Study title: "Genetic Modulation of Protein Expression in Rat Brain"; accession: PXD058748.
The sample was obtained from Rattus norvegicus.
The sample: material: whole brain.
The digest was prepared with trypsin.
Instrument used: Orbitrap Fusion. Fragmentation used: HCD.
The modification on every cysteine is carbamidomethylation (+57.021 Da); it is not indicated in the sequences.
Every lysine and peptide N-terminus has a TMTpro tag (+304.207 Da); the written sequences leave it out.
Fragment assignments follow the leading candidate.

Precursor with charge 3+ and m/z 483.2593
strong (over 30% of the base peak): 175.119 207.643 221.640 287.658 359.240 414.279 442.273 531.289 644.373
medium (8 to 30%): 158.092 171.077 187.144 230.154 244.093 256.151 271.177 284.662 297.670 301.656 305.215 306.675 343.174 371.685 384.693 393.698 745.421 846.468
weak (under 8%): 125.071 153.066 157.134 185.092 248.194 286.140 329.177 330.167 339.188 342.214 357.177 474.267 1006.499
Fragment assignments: 158.092 (y(1)-NH3), 175.119 (y(1)), 221.640 (b(1)^2), 244.093 (internal GDA), 271.177 (y(2)-NH3), 286.140 (internal LGD), 301.656 (b(2)^2), 305.215 (tag ion), 342.214 (y(3)-NH3), 343.174 (b(3)-H2O^2), 357.177 (internal LGDA), 359.240 (y(3)), 393.698 (b(4)-H2O^2), 414.279 (a(1)), 442.273 (b(1)), 474.267 (y(4)), 531.289 (y(5)), 644.373 (y(6)), 745.421 (y(7)), 846.468 (y(8)), 1006.499 (y(9))
Sequence: HCTTLGDALR
Reliability: near certain, 99%
Modifications: only the fixed ones
Elemental formula: C54[13C]7H103N17[15N]2O19S
Calculated monoisotopic mass: 1446.7574 Da
Explained intensity: 63%
Bonds covered: 8 of 9
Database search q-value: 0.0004
Protein match: Phospholipid-transporting ATPase (Atp8a1, A6JDA0)
Residues: 711-720
Protein's organism: Rattus norvegicus
Neutral mass: 1446.756 Da